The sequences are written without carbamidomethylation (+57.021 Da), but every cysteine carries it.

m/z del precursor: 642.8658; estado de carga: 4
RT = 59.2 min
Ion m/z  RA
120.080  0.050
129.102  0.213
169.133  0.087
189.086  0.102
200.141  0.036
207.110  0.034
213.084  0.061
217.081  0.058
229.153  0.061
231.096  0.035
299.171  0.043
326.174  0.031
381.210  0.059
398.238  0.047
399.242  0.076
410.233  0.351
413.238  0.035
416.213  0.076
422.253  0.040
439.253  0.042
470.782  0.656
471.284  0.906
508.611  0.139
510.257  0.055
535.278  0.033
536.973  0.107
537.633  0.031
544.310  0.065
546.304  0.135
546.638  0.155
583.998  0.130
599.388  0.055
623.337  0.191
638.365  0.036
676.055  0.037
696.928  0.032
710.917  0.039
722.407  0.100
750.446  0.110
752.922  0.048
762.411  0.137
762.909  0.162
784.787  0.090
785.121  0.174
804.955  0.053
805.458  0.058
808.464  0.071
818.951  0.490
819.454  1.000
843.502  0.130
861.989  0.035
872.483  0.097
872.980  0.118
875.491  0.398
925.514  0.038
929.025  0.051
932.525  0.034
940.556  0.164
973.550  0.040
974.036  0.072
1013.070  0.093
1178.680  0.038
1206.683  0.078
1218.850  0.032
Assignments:
- y(3), 381.210
- y(4), 510.257
- y(5), 623.337
- y(6), 722.407
- y(7), 819.454
- y(7) 2+, 410.233
- y(13) 2+, 750.446
- y(15) 2+, 872.483
- y(16) 2+, 929.025
- y(18) 2+, 1013.070
- y(21) 3+, 784.787
- b(2), 217.081
- b(4), 416.213
- b(5), 544.310
- b(8) 2+, 413.238
- b(10) 2+, 535.278
- b(14) 2+, 762.411
- b(14) 3+, 508.611
- b(15) 2+, 818.951
- b(15) 3+, 546.304
- b(16) 2+, 875.491
- b(16) 3+, 583.998
- b(18) 2+, 973.550
- y(1)-H2O, 129.102
- b(8)-NH3, 808.464
- a(2), 189.086
- precursor-H2O 4+, 638.365
- KA internal, 200.141
- QGL internal, 299.171
- PVLE internal, 439.253
- Imm-F, 120.080
- b(15) 3+ isotope, 546.638
- b(14) 2+ isotope, 762.909
- y(21) 3+ isotope, 785.121
- y(15) 2+ isotope, 872.980
What it could be:
1. SEKAKPALEDLRQGLLPVLESFK: 99%
Chemical formula: C116H194N30O35 | Explained intensity: 62% | Protein match: Apolipoprotein A-I (APOA1, P02647) | Measured neutral mass: 2567.434 Da

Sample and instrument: Organism: Homo sapiens. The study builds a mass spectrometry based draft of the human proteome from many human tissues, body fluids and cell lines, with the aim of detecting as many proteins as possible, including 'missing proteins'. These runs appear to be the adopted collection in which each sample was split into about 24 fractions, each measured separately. Fragmentation | HCD.